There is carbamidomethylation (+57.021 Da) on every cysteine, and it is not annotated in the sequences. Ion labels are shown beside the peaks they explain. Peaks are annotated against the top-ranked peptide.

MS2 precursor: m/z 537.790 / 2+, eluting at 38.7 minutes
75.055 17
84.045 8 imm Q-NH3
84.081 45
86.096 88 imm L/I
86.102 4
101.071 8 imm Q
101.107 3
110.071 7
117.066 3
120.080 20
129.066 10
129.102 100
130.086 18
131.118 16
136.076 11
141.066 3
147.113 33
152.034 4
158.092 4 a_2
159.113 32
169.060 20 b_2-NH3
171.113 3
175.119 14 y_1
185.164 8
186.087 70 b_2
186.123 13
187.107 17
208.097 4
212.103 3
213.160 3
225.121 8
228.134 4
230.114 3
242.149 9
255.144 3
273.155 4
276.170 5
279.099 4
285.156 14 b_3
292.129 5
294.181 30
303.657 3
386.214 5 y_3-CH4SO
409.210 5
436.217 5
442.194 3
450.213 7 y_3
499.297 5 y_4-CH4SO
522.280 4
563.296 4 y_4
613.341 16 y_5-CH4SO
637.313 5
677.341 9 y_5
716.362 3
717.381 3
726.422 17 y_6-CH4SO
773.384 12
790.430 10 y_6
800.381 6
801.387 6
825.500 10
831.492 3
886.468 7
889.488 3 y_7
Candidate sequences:
* GQVLNIQM(ox)R (prob. 0.99)
Share of listed intensity explained: 36%; Bond coverage: 6 of 8; Protein: Lupus La protein (SSB, P05455); Position in protein: 135-143; Taxon: Homo sapiens; Observed mass: 1073.565 Da; Order not fixed by the main ion series: G1-Q2, Q7-M8

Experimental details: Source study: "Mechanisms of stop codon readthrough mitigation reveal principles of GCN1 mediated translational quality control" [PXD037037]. The study covers Caenorhabditis elegans and Homo sapiens. Digestion of the proteins employed trypsin. Acquired on Q Exactive HF with HCD.